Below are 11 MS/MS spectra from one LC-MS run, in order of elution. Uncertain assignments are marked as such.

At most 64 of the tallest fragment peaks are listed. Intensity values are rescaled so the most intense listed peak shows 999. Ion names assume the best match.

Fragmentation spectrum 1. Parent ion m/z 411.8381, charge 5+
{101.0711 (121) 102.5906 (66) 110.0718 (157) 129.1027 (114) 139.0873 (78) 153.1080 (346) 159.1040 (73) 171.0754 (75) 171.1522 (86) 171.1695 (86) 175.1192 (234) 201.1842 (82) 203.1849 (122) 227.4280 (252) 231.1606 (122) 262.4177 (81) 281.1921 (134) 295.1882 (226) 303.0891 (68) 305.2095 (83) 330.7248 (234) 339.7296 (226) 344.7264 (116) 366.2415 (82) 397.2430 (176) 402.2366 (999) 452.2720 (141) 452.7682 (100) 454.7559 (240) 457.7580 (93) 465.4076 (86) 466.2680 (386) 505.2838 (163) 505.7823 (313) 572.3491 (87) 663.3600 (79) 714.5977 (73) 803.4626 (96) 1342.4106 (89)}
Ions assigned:
* 175.1192 = y1 +R
* 339.7296 = y3²⁺ +K[+304.2054]A
* 397.2430 = y4²⁺ +D
* 454.7559 = y5²⁺ +N[+0.9840]
* 505.2838 = y6²⁺ +T
* 231.1606 = b1²⁺ +[+304.2054]-R
* 295.1882 = b2²⁺ +Q
* 344.7264 = b3²⁺ +V
* 803.4626 = b4 +D
* 402.2366 = b4²⁺
* 466.2680 = b5²⁺ +Q
* 572.3491 = b2-NH3
* 457.7580 = b5-NH3²⁺
* 663.3600 = internal-N[+0.9840]DK[+304.2054]
* 101.0711 = immonium Q
* 305.2095 = cleaved tag
* 505.7823 = y6²⁺+i
Hits:
- [+304.2054]-RQVDQLTN[+0.9840]DK[+304.2054]AR picked at isotope +2 0.90

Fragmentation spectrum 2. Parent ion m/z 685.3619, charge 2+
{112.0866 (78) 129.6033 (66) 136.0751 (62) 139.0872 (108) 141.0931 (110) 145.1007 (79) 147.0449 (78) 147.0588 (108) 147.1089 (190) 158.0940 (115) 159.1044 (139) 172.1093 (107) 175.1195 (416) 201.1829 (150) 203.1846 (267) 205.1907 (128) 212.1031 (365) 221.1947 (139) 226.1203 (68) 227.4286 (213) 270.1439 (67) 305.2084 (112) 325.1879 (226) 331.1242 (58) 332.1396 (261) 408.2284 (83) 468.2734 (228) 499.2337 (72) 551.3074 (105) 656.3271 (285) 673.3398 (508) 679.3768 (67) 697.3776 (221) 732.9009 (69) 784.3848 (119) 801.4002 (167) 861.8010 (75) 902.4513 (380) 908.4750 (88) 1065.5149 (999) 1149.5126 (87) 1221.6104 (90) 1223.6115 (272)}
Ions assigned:
* 175.1195 = y1 +R
* 673.3398 = y5
* 801.4002 = y6 +Q
* 902.4513 = y7 +T
* 468.2734 = b1 +[+304.2054]-Y
* 697.3776 = b3 +TQ
* 908.4750 = b5 +PN
* 158.0940 = y1-NH3
* 332.1396 = y2-NH3
* 784.3848 = y6-NH3
* 551.3074 = b2-H2O
* 679.3768 = b3-H2O
* 325.1879 = internal-PNI
* 499.2337 = internal-PNIC[+71.0371]
* 112.0866 = immonium R-NH3
* 136.0751 = immonium Y
Hits:
- [+304.2054]-YTQPNIC[+71.0371]R 0.75

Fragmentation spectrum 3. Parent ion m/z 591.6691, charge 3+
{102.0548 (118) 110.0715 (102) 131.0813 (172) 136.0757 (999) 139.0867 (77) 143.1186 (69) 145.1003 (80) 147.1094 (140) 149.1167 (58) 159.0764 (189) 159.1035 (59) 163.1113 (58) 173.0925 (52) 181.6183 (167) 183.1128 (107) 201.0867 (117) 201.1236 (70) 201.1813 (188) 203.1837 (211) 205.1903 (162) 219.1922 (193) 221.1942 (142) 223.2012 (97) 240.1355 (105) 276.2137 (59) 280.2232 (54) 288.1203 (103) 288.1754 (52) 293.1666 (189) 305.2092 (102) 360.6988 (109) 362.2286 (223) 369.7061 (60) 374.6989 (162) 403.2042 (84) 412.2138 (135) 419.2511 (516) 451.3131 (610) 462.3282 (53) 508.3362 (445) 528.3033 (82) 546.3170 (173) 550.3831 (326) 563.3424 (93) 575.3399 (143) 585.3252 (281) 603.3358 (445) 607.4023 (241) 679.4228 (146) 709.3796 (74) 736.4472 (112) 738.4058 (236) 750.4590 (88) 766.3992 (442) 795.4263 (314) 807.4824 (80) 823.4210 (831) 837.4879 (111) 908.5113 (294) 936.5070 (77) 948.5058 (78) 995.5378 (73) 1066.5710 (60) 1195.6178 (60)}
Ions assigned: no assignments
Hits: no peptide assigned

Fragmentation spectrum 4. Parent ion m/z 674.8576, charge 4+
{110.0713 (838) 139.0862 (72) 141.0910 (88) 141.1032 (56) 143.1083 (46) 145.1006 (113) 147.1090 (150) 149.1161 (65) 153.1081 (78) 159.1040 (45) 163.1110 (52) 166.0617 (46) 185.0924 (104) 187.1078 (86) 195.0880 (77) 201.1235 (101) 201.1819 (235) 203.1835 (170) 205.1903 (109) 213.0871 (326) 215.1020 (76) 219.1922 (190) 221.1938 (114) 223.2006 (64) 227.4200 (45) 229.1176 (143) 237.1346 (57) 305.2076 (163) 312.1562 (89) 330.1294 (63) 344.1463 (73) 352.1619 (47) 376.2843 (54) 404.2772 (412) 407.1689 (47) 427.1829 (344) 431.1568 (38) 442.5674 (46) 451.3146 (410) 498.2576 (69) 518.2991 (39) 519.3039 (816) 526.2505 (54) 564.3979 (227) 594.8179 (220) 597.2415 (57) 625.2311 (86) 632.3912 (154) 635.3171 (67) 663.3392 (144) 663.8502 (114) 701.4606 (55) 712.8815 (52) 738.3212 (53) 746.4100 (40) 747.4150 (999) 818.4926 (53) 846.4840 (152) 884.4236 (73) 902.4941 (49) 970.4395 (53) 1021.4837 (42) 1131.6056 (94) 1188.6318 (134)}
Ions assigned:
* 451.3146 = y1 +K[+304.2054]
* 564.3979 = y2 +L
* 701.4606 = y3 +H
* 1131.6056 = y6 +PDW[+31.9898]
* 1188.6318 = y7 +G
* 594.8179 = y7²⁺
* 663.3392 = y8²⁺ +H
* 442.5674 = y8³⁺
* 712.8815 = y9²⁺ +V
* 404.2772 = b1 +[+304.2054]-V
* 519.3039 = b2 +D
* 632.3912 = b3 +I
* 747.4150 = b4 +D
* 846.4840 = b5 +V
* 902.4941 = y4-NH3
* 376.2843 = a1
* 818.4926 = a5
* 185.0924 = internal-PD-CO
* 187.1078 = internal-DV-CO
* 195.0880 = internal-HG
* 201.1235 = internal-DI-CO
* 213.0871 = internal-PD
* 215.1020 = internal-DV
* 229.1176 = internal-DI
* 237.1346 = internal-VH
* 312.1562 = internal-DVP
* 330.1294 = internal-DVD
* 344.1463 = internal-DID
* 352.1619 = internal-DVH
* 407.1689 = internal-HGPD
* 427.1829 = internal-DVPD
* 431.1568 = internal-PDW[+31.9898]
* 526.2505 = internal-PDVDV
* 110.0713 = immonium H
Hits:
- [+304.2054]-VDIDVPDVDVHGPDW[+31.9898]HLK[+304.2054] 0.85
Error: -2.0 ppm

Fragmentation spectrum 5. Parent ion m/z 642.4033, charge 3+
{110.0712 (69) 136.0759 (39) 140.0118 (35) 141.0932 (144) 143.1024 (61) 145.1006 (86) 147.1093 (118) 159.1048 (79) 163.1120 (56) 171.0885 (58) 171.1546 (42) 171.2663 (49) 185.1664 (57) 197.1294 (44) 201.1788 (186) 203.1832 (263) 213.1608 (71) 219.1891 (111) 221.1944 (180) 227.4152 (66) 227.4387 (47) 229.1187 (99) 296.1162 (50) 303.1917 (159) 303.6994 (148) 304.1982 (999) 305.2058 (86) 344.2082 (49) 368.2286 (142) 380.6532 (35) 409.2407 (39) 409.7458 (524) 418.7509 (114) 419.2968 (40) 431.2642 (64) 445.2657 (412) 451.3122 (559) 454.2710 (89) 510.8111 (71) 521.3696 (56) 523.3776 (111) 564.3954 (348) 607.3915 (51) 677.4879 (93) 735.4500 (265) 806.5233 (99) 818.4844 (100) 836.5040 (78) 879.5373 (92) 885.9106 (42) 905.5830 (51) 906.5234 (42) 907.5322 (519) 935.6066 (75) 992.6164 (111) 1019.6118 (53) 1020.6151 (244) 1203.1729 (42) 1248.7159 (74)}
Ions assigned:
* 451.3122 = y1 +K[+304.2054]
* 564.3954 = y2 +L
* 677.4879 = y3 +L
* 806.5233 = y4 +E
* 905.5830 = y5 +V
* 836.5040 = b5
* 418.7509 = b5²⁺
* 907.5322 = b6 +A
* 454.2710 = b6²⁺
* 1020.6151 = b7 +L
* 510.8111 = b7²⁺
* 1248.7159 = b9 +VE
* 818.4844 = b5-H2O
* 409.7458 = b5-H2O²⁺
* 445.2657 = a2
* 879.5373 = a6
* 992.6164 = a7
* 185.1664 = internal-LV-CO
* 213.1608 = internal-LV
* 229.1187 = internal-VE
* 110.0712 = immonium H
Hits:
- [+304.2054]-E[-18.0106]GIHLALVELLK[+304.2054] 0.85
Error: -4.7 ppm

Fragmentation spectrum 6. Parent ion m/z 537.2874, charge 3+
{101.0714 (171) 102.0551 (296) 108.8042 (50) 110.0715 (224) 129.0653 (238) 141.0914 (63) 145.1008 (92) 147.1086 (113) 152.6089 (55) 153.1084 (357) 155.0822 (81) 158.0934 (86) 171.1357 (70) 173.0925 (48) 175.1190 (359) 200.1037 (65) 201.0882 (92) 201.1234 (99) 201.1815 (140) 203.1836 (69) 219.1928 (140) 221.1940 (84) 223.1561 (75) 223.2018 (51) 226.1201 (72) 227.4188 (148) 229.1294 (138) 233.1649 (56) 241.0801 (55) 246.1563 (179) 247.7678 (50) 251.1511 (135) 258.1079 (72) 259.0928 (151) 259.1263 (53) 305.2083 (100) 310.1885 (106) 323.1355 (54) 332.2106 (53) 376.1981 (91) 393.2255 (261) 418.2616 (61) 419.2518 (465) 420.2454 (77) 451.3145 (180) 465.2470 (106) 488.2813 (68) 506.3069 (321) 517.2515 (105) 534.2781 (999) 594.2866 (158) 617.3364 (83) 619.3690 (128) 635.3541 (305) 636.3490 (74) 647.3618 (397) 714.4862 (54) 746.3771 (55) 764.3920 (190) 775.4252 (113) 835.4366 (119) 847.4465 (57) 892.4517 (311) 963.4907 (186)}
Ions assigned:
* 175.1190 = y1 +R
* 246.1563 = y2 +A
* 393.2255 = y3 +F
* 506.3069 = y4 +L
* 635.3541 = y5 +E
* 764.3920 = y6 +E
* 835.4366 = y7 +A
* 892.4517 = y8 +G
* 963.4907 = y9 +A
* 419.2518 = b1 +[+304.2054]-N
* 534.2781 = b2 +N[+0.9840]
* 647.3618 = b3 +L
* 775.4252 = b5 +AG
* 158.0934 = y1-NH3
* 229.1294 = y2-NH3
* 376.1981 = y3-NH3
* 617.3364 = y5-H2O
* 746.3771 = y6-H2O
* 517.2515 = b2-NH3
* 619.3690 = a3
* 101.0714 = internal-AG-CO
* 129.0653 = internal-AG
* 173.0925 = internal-AE-CO
* 200.1037 = internal-AGA
* 201.0882 = internal-AE
* 241.0801 = internal-EE-H2O
* 258.1079 = internal-GAE
* 259.0928 = internal-EE
* 102.0551 = immonium E
Hits:
- [+304.2054]-NN[+0.9840]LAGAEELFAR 0.75
- [+304.2054]-N[+0.9840]NLAGAEELFAR 0.20
The fragments leave the site open.

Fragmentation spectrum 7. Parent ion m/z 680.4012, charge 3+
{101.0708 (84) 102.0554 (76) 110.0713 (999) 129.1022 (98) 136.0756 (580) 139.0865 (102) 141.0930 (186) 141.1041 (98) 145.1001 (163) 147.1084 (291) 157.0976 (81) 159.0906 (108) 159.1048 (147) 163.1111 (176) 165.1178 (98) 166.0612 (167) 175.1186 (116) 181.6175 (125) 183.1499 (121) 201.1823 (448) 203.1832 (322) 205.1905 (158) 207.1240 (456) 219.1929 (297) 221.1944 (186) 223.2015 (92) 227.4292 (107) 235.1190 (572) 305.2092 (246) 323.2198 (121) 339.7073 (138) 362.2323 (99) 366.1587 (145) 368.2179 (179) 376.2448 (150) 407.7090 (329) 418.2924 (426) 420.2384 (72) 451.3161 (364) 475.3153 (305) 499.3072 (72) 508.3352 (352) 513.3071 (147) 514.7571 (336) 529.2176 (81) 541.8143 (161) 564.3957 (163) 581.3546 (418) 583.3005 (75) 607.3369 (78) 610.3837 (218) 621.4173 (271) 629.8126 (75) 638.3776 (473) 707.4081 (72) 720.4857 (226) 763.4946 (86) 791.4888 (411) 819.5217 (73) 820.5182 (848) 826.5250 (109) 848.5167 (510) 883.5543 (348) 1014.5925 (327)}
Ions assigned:
* 451.3161 = y1 +K[+304.2054]
* 564.3957 = y2 +I
* 826.5250 = y4 +YV
* 1014.5925 = y5 +M[+57.0215]
* 418.2924 = b1 +[+304.2054]-I
* 581.3546 = b2 +Y
* 791.4888 = b4 +PL
* 513.3071 = b6²⁺ +PH
* 607.3369 = b7²⁺ +M[+57.0215]
* 763.4946 = a4
* 110.0713 = immonium H
* 136.0756 = immonium Y
* 305.2092 = cleaved tag
Hits:
- [+304.2054]-IYPLPHM[+57.0215]YVIK[+304.2054] 0.60

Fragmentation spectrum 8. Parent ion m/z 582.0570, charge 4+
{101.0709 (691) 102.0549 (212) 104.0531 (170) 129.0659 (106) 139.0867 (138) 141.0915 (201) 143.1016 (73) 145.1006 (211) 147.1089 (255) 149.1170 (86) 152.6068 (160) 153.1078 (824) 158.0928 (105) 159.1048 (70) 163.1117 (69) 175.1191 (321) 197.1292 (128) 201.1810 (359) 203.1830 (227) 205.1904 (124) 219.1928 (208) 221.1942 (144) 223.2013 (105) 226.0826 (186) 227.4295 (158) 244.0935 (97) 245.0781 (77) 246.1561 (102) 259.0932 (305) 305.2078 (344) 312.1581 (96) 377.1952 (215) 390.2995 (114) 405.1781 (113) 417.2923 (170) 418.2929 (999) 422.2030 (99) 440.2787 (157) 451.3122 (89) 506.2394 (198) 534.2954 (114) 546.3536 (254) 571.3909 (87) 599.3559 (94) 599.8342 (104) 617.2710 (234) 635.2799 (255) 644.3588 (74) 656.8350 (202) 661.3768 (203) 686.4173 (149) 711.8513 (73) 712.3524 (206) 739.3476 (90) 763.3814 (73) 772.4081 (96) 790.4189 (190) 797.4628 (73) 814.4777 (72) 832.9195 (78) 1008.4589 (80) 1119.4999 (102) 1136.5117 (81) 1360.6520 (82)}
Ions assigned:
* 175.1191 = y1 +R
* 246.1561 = y2 +A
* 377.1952 = y3 +M
* 506.2394 = y4 +E
* 635.2799 = y5 +E
* 534.2954 = y6²⁺ +K[+304.2054]
* 656.8350 = y8²⁺ +NM
* 832.9195 = y11²⁺ +E[-18.0106]IQ
* 418.2929 = b1 +[+304.2054]-L
* 546.3536 = b2 +Q
* 661.3768 = b3 +D
* 772.4081 = b4 +E[-18.0106]
* 158.0928 = y1-NH3
* 617.2710 = y5-H2O
* 711.8513 = y9-H2O²⁺
* 712.3524 = y9-NH3²⁺
* 644.3588 = b3-NH3
* 390.2995 = a1
* 101.0709 = immonium Q
* 102.0549 = immonium E
* 104.0531 = immonium M
Hits:
- [+304.2054]-LQDE[-18.0106]IQNMK[+304.2054]EEMAR 0.65

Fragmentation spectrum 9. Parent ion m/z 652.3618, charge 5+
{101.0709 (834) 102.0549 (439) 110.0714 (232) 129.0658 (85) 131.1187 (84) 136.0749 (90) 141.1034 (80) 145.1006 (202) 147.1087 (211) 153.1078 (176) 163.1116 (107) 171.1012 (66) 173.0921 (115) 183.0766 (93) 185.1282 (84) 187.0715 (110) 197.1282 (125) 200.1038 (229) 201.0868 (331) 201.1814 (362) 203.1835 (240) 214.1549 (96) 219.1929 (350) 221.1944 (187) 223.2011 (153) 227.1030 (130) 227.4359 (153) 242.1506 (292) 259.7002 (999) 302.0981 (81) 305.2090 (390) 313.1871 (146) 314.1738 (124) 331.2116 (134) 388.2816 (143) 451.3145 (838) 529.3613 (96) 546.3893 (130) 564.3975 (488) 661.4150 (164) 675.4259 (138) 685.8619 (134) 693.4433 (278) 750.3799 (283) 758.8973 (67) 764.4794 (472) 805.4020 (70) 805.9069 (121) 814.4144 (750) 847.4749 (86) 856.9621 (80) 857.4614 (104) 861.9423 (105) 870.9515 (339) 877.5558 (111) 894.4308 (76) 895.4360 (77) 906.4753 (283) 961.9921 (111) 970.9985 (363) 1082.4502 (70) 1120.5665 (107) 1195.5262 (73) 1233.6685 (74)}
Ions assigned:
* 451.3145 = y1 +K[+304.2054]
* 564.3975 = y2 +L
* 693.4433 = y3 +E
* 764.4794 = y4 +A
* 877.5558 = y5 +I
* 546.3893 = b2 +[+304.2054]-KL
* 661.4150 = b3 +D
* 331.2116 = b3²⁺
* 847.4749 = b5 +GE
* 1120.5665 = b8 +ASD
* 1233.6685 = b9 +L
* 685.8619 = b10²⁺ +H
* 750.3799 = b11²⁺ +E
* 814.4144 = b12²⁺ +Q
* 870.9515 = b13²⁺ +I
* 906.4753 = b14²⁺ +A
* 970.9985 = b15²⁺ +E
* 675.4259 = y3-H2O
* 529.3613 = b2-NH3
* 805.4020 = b12-H2O²⁺
* 805.9069 = b12-NH3²⁺
* 861.9423 = b13-H2O²⁺
* 961.9921 = b15-H2O²⁺
* 173.0921 = internal-EA-CO
* 183.0766 = internal-EA-H2O
* 185.1282 = internal-IA
* 187.0715 = internal-GE
* 200.1038 = internal-QA
* 201.0868 = internal-EA
* 214.1549 = internal-QI-CO
* 242.1506 = internal-QI
* 302.0981 = internal-DGE
* 313.1871 = internal-QIA
* 101.0709 = immonium Q
* 102.0549 = immonium E
* 110.0714 = immonium H
* 305.2090 = cleaved tag
Hits:
- [+304.2054]-KLDGEASDLHEQIAELQAQIAELK[+304.2054] 0.85
- K[+304.2054]LDGEASDLHEQIAELQAQIAELK[+304.2054] 0.10
The fragments leave the site open.
Error: -1.2 ppm

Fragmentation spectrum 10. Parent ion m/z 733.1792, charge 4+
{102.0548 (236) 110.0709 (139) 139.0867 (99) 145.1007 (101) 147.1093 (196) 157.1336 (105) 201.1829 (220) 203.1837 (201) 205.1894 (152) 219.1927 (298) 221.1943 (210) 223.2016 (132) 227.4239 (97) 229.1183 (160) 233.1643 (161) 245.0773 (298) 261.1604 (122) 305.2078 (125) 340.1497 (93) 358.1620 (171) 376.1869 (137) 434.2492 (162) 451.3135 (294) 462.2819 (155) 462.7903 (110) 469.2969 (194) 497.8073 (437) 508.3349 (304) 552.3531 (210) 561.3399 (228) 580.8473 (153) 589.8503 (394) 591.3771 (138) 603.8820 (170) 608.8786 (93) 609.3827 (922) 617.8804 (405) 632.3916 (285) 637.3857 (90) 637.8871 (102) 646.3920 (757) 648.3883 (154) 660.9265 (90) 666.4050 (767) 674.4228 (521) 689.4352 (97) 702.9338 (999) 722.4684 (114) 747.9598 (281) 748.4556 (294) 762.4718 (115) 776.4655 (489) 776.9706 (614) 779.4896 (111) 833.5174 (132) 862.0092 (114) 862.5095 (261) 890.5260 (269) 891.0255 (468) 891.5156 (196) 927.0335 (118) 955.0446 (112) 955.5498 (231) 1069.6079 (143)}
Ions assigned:
* 451.3135 = y1 +K[+304.2054]
* 609.3827 = y3 +GT
* 722.4684 = y4 +I
* 434.2492 = b1 +[+304.2054]-E
* 469.2969 = b3²⁺ +K[+304.2054]A
* 561.3399 = b5²⁺ +PS
* 617.8804 = b6²⁺ +I
* 674.4228 = b7²⁺ +I
* 747.9598 = b8²⁺ +F
* 862.0092 = b10²⁺ +ID
* 955.0446 = b11²⁺ +E[+57.0215]
* 591.3771 = y3-H2O
* 776.4655 = y5-NH3
* 890.5260 = y6-H2O
* 891.5156 = y6-NH3
* 608.8786 = b6-H2O²⁺
* 376.1869 = internal-FID
* 102.0548 = immonium E
* 748.4556 = b8²⁺+i
* 955.5498 = b11²⁺+i
Hits:
- [+304.2054]-EK[+304.2054]APSIIFIDE[+57.0215]LDAIGTK[+304.2054] 0.25
- [+304.2054]-E[+57.0215]K[+304.2054]APSIIFIDELDAIGTK[+304.2054] 0.25
- [+304.2054]-EK[+304.2054]APSIIFID[+57.0215]ELDAIGTK[+304.2054] 0.15
The fragments leave the site open.

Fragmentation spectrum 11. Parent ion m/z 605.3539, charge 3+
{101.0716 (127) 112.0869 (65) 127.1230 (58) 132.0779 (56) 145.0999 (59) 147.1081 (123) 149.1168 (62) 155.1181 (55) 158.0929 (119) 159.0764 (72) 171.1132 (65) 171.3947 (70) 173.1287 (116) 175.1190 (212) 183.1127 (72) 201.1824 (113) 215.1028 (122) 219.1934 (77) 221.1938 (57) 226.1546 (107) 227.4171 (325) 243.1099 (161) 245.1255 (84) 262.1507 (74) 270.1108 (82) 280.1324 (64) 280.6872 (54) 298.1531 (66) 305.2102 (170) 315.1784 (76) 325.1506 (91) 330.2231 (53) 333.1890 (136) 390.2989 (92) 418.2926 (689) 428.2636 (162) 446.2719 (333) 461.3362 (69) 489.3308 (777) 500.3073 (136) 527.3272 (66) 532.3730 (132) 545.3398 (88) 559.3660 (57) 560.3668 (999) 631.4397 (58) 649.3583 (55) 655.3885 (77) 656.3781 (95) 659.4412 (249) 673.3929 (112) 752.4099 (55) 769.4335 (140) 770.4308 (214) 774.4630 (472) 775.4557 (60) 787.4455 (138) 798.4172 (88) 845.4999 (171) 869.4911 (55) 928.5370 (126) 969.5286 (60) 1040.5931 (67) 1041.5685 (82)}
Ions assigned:
* 175.1190 = y1 +R
* 262.1507 = y2 +S
* 333.1890 = y3 +A
* 446.2719 = y4 +L
* 545.3398 = y5 +V
* 673.3929 = y6 +Q
* 787.4455 = y7 +N
* 969.5286 = y9 +T[-18.0106]V
* 1040.5931 = y10 +A
* 418.2926 = b1 +[+304.2054]-L
* 489.3308 = b2 +A
* 560.3668 = b3 +A
* 659.4412 = b4 +V
* 774.4630 = b5 +D
* 845.4999 = b6 +A
* 928.5370 = b7 +T[-18.0106]
* 158.0929 = y1-NH3
* 245.1255 = y2-NH3
* 315.1784 = y3-H2O
* 428.2636 = y4-H2O
* 527.3272 = y5-H2O
* 655.3885 = y6-H2O
* 656.3781 = y6-NH3
* 769.4335 = y7-H2O
* 770.4308 = y7-NH3
* 869.4911 = y8-NH3
* 390.2989 = a1
* 461.3362 = a2
* 532.3730 = a3
* 631.4397 = a4
* 155.1181 = internal-T[-18.0106]V-CO
* 159.0764 = internal-AS
* 171.1132 = internal-AV
* 183.1127 = internal-T[-18.0106]V
* 215.1028 = internal-VD
* 243.1099 = internal-NQ
* 101.0716 = immonium Q
* 112.0869 = immonium R-NH3
* 305.2102 = cleaved tag
Hits:
- [+304.2054]-LAAVDAT[-18.0106]VNQVLASR 0.85
Error: +1.9 ppm

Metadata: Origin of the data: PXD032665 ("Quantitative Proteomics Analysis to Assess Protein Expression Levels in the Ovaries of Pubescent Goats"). The sample analysed here came from Capra hircus. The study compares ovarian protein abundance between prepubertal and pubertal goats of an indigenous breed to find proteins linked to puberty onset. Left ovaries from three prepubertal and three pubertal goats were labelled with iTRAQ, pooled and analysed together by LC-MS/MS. Sample conditions: strain: Anhui white goat; material: ovary; itraq mix: prepubertal and pubertal ovaries. Protease: trypsin. Measured on Q Exactive HF.